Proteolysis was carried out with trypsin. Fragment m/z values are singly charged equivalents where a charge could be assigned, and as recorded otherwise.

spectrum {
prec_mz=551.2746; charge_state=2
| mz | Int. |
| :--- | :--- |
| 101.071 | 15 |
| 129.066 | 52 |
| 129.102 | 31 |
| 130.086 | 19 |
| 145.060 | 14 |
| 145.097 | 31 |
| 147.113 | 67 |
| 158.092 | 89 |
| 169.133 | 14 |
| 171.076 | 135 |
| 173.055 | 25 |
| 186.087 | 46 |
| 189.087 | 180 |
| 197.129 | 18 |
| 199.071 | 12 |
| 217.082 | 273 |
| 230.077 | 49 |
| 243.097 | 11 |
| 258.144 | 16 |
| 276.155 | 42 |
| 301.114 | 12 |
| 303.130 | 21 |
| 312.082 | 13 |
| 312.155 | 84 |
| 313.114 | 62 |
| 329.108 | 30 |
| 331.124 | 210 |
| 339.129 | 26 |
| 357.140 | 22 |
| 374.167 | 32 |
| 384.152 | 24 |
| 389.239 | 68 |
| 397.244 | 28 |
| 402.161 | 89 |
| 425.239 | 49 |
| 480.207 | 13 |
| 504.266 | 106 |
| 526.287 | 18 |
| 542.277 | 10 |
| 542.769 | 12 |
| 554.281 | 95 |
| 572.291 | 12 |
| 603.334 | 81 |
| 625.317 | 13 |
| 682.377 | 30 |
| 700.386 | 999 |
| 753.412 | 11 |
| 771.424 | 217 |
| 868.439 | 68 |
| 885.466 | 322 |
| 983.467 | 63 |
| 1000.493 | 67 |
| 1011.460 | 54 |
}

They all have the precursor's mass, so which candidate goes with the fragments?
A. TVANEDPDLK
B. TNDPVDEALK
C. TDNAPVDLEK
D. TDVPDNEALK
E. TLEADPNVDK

Option C.

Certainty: 0.99
Peak identities:
| m/z | ion |
|---|---|
| 129.102 | y1-H2O |
| 130.086 | y1-NH3 |
| 147.113 | y1 |
| 158.092 | int(NA-CO) |
| 169.133 | int(PV-CO) |
| 186.087 | int(NA) |
| 189.087 | a2 |
| 197.129 | int(PV) |
| 199.071 | b2-H2O |
| 217.082 | b2 |
| 230.077 | int(DN) |
| 258.144 | y2-H2O |
| 276.155 | y2 |
| 301.114 | int(DNA) |
| 303.130 | a3 |
| 312.155 | int(PVD) |
| 313.114 | b3-H2O |
| 331.124 | b3 |
| 374.167 | a4 |
| 384.152 | b4-H2O |
| 389.239 | y3 |
| 402.161 | b4 |
| 425.239 | int(PVDL) |
| 504.266 | y4 |
| 554.281 | int(PVDLE) |
| 603.334 | y5 |
| 682.377 | y6-H2O |
| 700.386 | y6 |
| 753.412 | y7-H2O |
| 771.424 | y7 |
| 868.439 | y8-NH3 |
| 885.466 | y8 |
| 983.467 | y9-NH3 |
| 1000.493 | y9 |